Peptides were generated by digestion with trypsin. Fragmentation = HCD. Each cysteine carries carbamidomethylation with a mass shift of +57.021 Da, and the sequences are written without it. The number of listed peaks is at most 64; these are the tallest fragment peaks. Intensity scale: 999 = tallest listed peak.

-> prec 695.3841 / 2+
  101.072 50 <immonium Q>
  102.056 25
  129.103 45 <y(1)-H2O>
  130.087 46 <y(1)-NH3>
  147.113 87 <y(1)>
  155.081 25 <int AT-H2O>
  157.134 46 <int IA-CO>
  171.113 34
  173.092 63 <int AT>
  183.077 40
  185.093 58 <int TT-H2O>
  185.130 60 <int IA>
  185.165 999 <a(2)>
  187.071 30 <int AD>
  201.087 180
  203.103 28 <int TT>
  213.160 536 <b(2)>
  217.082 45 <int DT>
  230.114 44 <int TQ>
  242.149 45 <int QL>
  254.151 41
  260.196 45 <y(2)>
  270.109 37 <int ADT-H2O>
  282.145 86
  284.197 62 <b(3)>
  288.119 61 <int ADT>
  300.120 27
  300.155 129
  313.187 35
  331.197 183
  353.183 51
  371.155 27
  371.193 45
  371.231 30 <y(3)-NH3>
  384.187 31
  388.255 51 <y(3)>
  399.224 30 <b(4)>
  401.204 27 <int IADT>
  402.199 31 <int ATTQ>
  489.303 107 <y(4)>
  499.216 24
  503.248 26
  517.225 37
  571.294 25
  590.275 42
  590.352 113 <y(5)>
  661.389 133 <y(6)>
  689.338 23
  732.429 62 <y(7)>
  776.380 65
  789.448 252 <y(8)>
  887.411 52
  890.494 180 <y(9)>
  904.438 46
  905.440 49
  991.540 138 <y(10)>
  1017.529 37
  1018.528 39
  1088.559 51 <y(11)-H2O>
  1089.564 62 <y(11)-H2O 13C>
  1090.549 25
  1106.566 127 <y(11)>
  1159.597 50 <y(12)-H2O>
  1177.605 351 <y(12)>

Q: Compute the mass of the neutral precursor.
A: That works out to 1388.754 Da: (m/z − 1.00728) × 2.

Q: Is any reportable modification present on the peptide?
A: No.

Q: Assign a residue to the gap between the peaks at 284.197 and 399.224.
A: A gap of 115.027 fits aspartate (D), residue mass 115.027.

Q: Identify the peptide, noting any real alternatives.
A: VIADTTGAATTQLK (secure)
Another precursor seems to contribute: EAVAIQSVSGDPSK, charge 2, m/z 694.36; its peaks: b(2) 201.087, b(3) 300.155, y(3) 331.197, b(4) 371.193, y(5) 503.248, y(6) 590.275, y(8) 776.380, y(9) 904.438